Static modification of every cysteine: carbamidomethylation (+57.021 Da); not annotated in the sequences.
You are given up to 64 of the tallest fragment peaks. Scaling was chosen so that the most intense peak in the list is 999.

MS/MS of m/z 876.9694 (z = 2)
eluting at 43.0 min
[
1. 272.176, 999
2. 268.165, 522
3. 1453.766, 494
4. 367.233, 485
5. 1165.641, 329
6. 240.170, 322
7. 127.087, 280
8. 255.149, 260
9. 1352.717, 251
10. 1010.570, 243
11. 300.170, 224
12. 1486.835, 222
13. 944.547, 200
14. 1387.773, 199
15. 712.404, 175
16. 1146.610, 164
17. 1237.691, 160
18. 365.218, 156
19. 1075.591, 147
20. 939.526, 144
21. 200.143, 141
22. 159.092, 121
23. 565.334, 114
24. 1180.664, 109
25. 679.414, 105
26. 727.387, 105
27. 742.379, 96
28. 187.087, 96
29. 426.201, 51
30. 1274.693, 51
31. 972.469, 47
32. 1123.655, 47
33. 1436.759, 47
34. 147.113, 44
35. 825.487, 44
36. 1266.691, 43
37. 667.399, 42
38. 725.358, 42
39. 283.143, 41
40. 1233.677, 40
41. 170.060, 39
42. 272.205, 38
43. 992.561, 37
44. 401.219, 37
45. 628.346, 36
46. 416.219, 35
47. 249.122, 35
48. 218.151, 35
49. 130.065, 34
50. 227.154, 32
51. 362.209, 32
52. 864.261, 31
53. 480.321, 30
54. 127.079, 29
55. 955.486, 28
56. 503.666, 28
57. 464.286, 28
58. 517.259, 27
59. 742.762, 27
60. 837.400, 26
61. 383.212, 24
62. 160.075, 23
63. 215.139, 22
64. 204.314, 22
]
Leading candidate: WITN(deam)GGLANIFTVFAK 0.99
Modifications: deamidation on N4
Calculated mass: 1751.9247 Da
Source protein: Complex I assembly factor ACAD9, mitochondrial (ACAD9, Q9H845)
Residues: 213-228
Organism: Homo sapiens
What each peak is: 147.113 y1, 159.092 W immonium, 215.139 int. IT, 218.151 y2, 249.122 int. FT, 272.176 a2, 300.170 b2, 362.209 int. IFT, 365.218 y3, 383.212 b3-H2O, 401.219 b3, 464.286 y4, 565.334 y5, 712.404 y6, 725.358 b7-H2O, 727.387 y14++, 825.487 y7, 939.526 y8, 992.561 y9-H2O, 1010.570 y9, 1123.655 y10, 1180.664 y11, 1237.691 y12, 1352.717 y13, 1436.759 y14-NH3, 1453.766 y14

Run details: Sample organism: Homo sapiens. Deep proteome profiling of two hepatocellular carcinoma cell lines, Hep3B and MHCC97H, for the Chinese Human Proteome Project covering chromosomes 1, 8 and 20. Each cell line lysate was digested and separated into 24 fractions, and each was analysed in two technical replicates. Experimental condition: run type: fraction series; strain: Hep3B; material: cells; health: hepatocellular carcinoma; method: Q Exactive, data-dependent LC-MS/MS; fraction: fraction 22. The fragmentation method was HCD.